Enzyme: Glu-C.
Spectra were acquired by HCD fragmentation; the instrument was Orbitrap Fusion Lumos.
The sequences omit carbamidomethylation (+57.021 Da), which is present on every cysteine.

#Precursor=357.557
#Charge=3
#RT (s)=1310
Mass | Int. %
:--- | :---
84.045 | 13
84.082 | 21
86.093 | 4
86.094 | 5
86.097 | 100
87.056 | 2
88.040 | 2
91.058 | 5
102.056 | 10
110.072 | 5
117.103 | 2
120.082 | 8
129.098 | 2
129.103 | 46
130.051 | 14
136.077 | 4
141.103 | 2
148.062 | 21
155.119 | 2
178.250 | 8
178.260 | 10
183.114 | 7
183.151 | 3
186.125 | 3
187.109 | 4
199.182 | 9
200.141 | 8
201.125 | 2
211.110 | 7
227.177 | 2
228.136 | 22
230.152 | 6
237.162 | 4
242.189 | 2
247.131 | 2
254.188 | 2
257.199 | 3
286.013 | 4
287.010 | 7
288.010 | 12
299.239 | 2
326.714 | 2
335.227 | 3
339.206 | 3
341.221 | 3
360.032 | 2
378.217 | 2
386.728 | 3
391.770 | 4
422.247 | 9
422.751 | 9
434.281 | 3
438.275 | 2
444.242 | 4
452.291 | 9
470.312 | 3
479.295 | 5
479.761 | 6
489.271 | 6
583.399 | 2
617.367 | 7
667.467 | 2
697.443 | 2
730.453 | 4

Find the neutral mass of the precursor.
The value is 1069.649 Da, the product of (m/z − 1.00728) and 3.

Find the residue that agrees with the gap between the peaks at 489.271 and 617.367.
The distance between the peaks is 128.096, which fits the residue mass of lysine (K), 128.095.

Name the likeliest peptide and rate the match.
LLNLKKNVE 99%

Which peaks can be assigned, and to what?
84.045 → immonium E-H2O
84.082 → immonium K-NH3
86.097 → immonium L/I
87.056 → immonium N
102.056 → immonium E
130.051 → y1-H2O
148.062 → y1
199.182 → a2
227.177 → b2
247.131 → y2
341.221 → b3
422.751 → y7 2+
470.312 → internal KKNV
479.295 → y8 2+
489.271 → y4
617.367 → y5
730.453 → y6

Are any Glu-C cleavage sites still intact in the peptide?
None.